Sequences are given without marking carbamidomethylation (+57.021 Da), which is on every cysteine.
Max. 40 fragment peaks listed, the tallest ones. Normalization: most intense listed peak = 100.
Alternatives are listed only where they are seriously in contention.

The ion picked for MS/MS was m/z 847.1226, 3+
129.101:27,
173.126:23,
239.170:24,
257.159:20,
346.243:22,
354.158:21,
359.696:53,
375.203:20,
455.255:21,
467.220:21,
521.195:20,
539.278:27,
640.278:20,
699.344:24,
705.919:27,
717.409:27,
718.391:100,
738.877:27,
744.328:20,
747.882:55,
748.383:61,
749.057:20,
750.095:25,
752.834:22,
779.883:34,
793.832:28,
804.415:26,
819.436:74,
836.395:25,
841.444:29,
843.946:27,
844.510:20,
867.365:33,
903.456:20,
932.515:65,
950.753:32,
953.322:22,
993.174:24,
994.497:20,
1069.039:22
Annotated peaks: {"718.391": "y6+", "359.696": "y6++", "819.436": "y7+", "932.515": "y8+", "748.383": "b7+", "747.882": "b14++", "804.415": "b15++", "1069.039": "y19-H2O++", "539.278": "b10-H2O++", "738.877": "b14-H2O++", "841.444": "precursor-NH3+++"}
Proposed peptide: GITLHPELFSIDNGLLTPTMKAK(+43.01)
Reliability: 0.35
Alternatives: GITLHPELFSIDNGLLTPTMK(+43.01)AK (confidence 0.05); other (confidence 0.60)
Observed mass: 2538.346 Da

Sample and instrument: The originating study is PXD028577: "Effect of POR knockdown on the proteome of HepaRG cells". Source organism: Homo sapiens. Proteins were proteolysed with trypsin. MS instrument: 6550 iFunnel Q-TOF LC/MS.